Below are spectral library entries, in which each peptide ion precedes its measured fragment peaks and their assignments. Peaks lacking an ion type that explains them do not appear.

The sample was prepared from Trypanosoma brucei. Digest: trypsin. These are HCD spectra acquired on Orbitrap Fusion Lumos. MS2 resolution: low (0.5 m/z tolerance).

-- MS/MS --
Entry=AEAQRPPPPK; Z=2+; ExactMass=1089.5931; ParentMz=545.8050
mass | Intensity % | annotation
129.13 | 28 | y1-H2O
173.08 | 24 | a2
201.12 | 35 | b2
226.13 | 7 | y2-H2O
244.14 | 12 | a3 or y2
272.14 | 7 | b3
327.27 | 71 | b6^2+
341.20 | 24 | y3
375.82 | 100 | b7^2+
400.16 | 7 | b4
410.22 | 8 | y7^2+
424.23 | 37 | b8^2+
438.29 | 12 | y4
445.92 | 33 | y8^2+
472.92 | 11 | b9^2+
510.44 | 22 | y9^2+
517.40 | 6 | y5-H2O
518.37 | 6 | y5-NH3
535.38 | 23 | y5
556.32 | 41 | b5
557.30 | 8 | b5 isotope
653.31 | 9 | b6
691.46 | 13 | y6
819.51 | 13 | y7
890.57 | 33 | y8
891.54 | 19 | y8 isotope
Certainty: 99%

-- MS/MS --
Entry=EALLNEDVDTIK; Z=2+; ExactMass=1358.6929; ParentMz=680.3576
mass | Intensity % | annotation
129.25 | 27 | y1-H2O
147.19 | 25 | y1
173.15 | 48 | a2
183.11 | 28 | b2-H2O
201.14 | 100 | b2
260.19 | 12 | y2
296.22 | 17 | b3-H2O
314.25 | 35 | b3
361.31 | 27 | y3
427.26 | 11 | b4
476.30 | 30 | y4
575.39 | 25 | y5
690.43 | 25 | y6
819.48 | 25 | y7
820.43 | 12 | y7 isotope
916.49 | 18 | y8-NH3
933.57 | 65 | y8
934.56 | 32 | y8 isotope
1046.60 | 33 | y9
1047.59 | 18 | y9 isotope
Certainty: 99%

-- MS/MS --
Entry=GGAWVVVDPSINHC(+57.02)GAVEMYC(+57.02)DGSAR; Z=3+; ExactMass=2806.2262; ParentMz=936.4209
mass | Intensity % | annotation
159.09 | 59 | imm. W
175.16 | 6 | y1
186.17 | 6 | b3
315.17 | 6 | y3-H2O
344.21 | 23 | a4
372.20 | 26 | b4
390.21 | 31 | y4
391.24 | 5 | y4 isotope
443.28 | 18 | a5
471.29 | 24 | b5
472.24 | 5 | b5 isotope
542.41 | 8 | a6
570.32 | 11 | b6
665.34 | 7 | y6
828.42 | 7 | y7
864.12 | 11 | y15^2+
920.62 | 5 | y16^2+
959.44 | 10 | y8
960.44 | 6 | y8 isotope
1003.85 | 18 | y18-H2O^2+ or y18-NH3^2+
1012.75 | 100 | y18^2+
1070.29 | 16 | y19^2+
1088.51 | 13 | y9
1089.49 | 9 | y9 isotope
1119.81 | 13 | y20^2+
1169.35 | 25 | y21^2+
1187.59 | 9 | y10
1188.57 | 5 | y10 isotope
1218.95 | 13 | y22^2+
1315.67 | 23 | y12
1316.62 | 12 | y12 isotope
1475.69 | 25 | y13
1476.65 | 15 | y13 isotope
1612.75 | 10 | y14
1613.75 | 7 | y14 isotope
1726.80 | 10 | y15
1727.80 | 8 | y15 isotope
Certainty: 99%

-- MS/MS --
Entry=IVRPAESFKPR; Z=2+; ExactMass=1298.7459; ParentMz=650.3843
mass | Intensity % | annotation
158.07 | 100 | y1-NH3
175.14 | 23 | y1
185.17 | 17 | a2
213.24 | 8 | b2
255.18 | 13 | y2-NH3
272.21 | 8 | y2
341.34 | 8 | a3
369.28 | 21 | b3
370.16 | 7 | b3 isotope
383.31 | 5 | y3-NH3
466.45 | 14 | b4 or y8^2+
537.38 | 6 | b5
634.46 | 16 | y5
666.49 | 6 | b6
753.43 | 5 | b7
900.65 | 6 | b8
914.58 | 7 | y8-NH3
931.58 | 45 | y8
932.61 | 25 | y8 isotope
1028.68 | 16 | b9
1029.70 | 12 | b9 isotope
1070.62 | 7 | y9-NH3
1071.62 | 6 | y9-NH3 isotope
Certainty: 99%

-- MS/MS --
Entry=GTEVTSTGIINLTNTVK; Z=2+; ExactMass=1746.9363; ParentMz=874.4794
mass | Intensity % | annotation
147.18 | 22 | y1
159.12 | 32 | b2
228.17 | 24 | y2-H2O
246.20 | 16 | y2
260.24 | 13 | a3
270.17 | 100 | b3-H2O
288.22 | 72 | b3
347.28 | 15 | y3
359.24 | 20 | a4
387.23 | 17 | b4
443.29 | 19 | y4-H2O
461.35 | 32 | y4
470.27 | 23 | b5-H2O
488.28 | 18 | b5
562.41 | 47 | y5
675.39 | 24 | y6
676.42 | 13 | b7
789.54 | 53 | y7
790.57 | 17 | y7 isotope
902.54 | 66 | y8
903.57 | 22 | y8 isotope
1015.68 | 20 | y9
1072.70 | 60 | y10
1173.76 | 38 | y11
1174.78 | 19 | y11 isotope
1242.80 | 21 | y12-H2O
1260.79 | 48 | y12
1261.81 | 29 | y12 isotope
1361.87 | 61 | y13
1362.85 | 38 | y13 isotope
Certainty: 99%

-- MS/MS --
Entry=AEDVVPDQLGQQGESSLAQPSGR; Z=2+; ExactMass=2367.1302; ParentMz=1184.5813
mass | Intensity % | annotation
175.09 | 10 | y1
201.12 | 10 | b2
215.08 | 11 | y2-NH3
316.11 | 54 | b3
387.19 | 45 | a4
415.22 | 54 | b4
416.27 | 100 | y4
417.25 | 13 | y4 isotope
486.23 | 13 | a5
527.21 | 9 | y5-NH3
544.34 | 16 | y5
615.32 | 16 | y6
728.48 | 9 | y7
815.48 | 11 | y8
928.27 | 28 | y18^2+
1031.50 | 9 | y10
1088.63 | 22 | y11
1089.60 | 19 | y11 isotope
1216.64 | 18 | y12
1344.72 | 11 | y13
1401.76 | 55 | y14
1402.75 | 34 | y14 isotope
1514.88 | 23 | y15
1515.79 | 12 | y15 isotope
1640.82 | 10 | b16
1642.88 | 13 | y16
1643.89 | 13 | y16 isotope
1837.96 | 8 | y18-NH3
1854.99 | 81 | y18
1856.01 | 74 | y18 isotope
Certainty: 99%